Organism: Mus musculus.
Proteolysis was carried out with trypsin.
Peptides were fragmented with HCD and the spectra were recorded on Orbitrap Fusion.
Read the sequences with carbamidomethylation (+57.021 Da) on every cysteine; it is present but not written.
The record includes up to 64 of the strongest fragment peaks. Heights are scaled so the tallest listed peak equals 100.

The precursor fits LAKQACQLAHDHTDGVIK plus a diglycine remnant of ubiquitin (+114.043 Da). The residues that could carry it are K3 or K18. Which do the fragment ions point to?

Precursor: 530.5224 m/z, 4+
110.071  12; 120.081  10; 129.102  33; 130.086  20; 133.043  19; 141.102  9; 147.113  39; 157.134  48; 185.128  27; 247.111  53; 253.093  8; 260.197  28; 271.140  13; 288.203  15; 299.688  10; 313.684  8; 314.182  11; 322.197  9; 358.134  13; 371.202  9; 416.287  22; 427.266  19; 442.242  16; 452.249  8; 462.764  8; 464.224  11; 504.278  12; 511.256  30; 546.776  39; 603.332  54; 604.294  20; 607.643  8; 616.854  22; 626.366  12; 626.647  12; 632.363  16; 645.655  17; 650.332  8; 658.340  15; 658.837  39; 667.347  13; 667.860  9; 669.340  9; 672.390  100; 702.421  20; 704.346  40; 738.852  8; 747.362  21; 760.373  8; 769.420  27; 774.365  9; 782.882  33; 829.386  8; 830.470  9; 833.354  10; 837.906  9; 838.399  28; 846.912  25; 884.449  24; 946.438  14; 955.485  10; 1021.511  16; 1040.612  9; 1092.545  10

Modification site K3, peptide LAK(gg)QACQLAHDHTDGVIK. y1 at 147.113, y10 2+ at 546.776 and y14 2+ at 782.882: consistent with K3, not with K18.

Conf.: secure, 99%
Ion assignments:
110.07,imm. H
129.10,y1-H2O
130.09,y1-NH3
133.04,imm. C(cam)
147.11,y1
157.13,a2
185.13,b2
253.09,int HD
260.20,y2
313.68,b5 2+
314.18,int AK(gg)
371.20,int K(gg)Q
416.29,y4
427.27,b3
442.24,int AK(gg)Q
511.26,y9 2+
546.78,y10 2+
626.37,b5
632.36,y6
645.66,y16 3+
658.34,y12-H2O 2+
658.84,y12-NH3 2+
667.35,y12 2+
669.34,y17 3+
738.85,y13-NH3 2+
747.36,y13 2+
769.42,y7
774.37,y14-NH3 2+
782.88,y14 2+
837.91,y15-H2O 2+
838.40,y15-NH3 2+
846.91,y15 2+
884.45,y8
1021.51,y9
1092.55,y10